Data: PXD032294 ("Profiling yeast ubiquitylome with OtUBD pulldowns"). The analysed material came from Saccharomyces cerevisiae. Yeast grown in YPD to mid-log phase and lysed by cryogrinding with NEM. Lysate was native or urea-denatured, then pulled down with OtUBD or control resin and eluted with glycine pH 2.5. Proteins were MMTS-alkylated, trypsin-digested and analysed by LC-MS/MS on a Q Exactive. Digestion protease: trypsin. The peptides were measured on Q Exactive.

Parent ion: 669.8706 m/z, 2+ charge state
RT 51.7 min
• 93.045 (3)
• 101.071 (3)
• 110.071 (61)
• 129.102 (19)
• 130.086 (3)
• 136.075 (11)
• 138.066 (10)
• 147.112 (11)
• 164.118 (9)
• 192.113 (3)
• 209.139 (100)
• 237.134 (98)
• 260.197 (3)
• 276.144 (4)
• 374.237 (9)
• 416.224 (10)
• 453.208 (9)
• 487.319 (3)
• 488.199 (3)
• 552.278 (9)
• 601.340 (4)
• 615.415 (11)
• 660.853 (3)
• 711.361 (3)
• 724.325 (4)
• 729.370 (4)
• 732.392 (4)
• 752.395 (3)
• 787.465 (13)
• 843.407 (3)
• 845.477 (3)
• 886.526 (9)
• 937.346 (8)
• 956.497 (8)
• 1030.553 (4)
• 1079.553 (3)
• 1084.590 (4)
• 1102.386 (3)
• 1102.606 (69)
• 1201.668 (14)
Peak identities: 209.14 [a2], 237.13 [b2], 1102.61 [y10], 110.07 [Imm-H], 129.10 [y1-H2O], 1201.67 [y11], 787.47 [y7], 615.42 [y5], 147.11 [y1], 552.28 [b5], 886.53 [y8], 374.24 [y3], 453.21 [b4], 601.34 [y11^2], 724.33 [b7], 1084.59 [y10-H2O], 260.20 [y2], 130.09 [y1-NH3], 487.32 [y4], 1079.55 [b10]
Interpretation: HVSEVGDKLNLK
Conf.: 99%
Calculated mass: 1337.7303 Da
Intensity explained: 82%
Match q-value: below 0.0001
Protein match: Serine palmitoyltransferase 2 (LCB2, P40970)
Location: 514-525
Organism: Saccharomyces cerevisiae
Observed mass: 1337.727 Da
Order not shown by the fragments: S3-E4, G6-D7